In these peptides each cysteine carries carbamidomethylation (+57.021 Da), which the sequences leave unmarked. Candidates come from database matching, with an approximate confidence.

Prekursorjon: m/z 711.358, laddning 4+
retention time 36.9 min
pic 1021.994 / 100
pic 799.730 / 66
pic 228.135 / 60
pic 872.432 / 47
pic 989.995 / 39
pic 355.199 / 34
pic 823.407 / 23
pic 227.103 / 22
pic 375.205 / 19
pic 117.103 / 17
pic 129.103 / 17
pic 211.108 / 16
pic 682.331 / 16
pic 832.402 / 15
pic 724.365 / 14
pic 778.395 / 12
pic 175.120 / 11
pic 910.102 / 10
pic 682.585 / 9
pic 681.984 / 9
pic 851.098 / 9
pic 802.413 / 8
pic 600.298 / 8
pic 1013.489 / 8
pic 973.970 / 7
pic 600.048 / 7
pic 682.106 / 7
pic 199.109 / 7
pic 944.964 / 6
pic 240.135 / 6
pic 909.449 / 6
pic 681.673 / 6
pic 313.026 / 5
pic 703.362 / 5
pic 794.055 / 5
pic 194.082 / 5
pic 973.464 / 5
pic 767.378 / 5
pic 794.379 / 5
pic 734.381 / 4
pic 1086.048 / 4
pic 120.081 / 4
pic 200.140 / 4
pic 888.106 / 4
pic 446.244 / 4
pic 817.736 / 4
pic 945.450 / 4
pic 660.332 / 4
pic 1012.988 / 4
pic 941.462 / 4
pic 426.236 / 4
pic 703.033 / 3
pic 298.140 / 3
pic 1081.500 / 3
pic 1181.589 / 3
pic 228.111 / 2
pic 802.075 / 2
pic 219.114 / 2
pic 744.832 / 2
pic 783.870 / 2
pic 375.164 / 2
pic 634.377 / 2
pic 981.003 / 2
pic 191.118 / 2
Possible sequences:
1. VQFAPEKPGPQPSAETTRHFLM(+15.99)SDR [highly likely, 90%]
Share of listed intensity explained: 72% | Protein match: Beta-arrestin-2 (ARRB2, P32121) | Position in protein: 172-196 | Neutral mass: 2841.403 Da | Order taken from the database: V1-Q2, P10-Q11, S13-D24
Fragment matches: 1021.994 y18++ | 799.730 y21+++ | 228.135 b2 | 872.432 y23+++ | 989.995 y18-CH4SO++ | 355.199 int. PEK | 823.407 y22+++ | 227.103 int. PE | 375.205 b3 | 211.108 b2-NH3 | 832.402 y14++ | 724.365 y19+++ | 175.120 y1 | 1013.489 y18-NH3++ | 973.970 y17++ M+1 | 199.109 int. PE-CO | 944.964 y16++ | 681.673 y18+++ | 973.464 y17++ | 767.378 y20+++ | 1086.048 y19++ | 120.081 imm. F | 200.140 a2 | 446.244 b4 | 1012.988 y18-H2O++ | 426.236 int. APEK | 298.140 int. APE | 219.114 int. FA | 783.870 y13++ | 191.118 int. FA-CO

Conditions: Sample from Homo sapiens. Digestion protease: trypsin. Fragmentation type: HCD.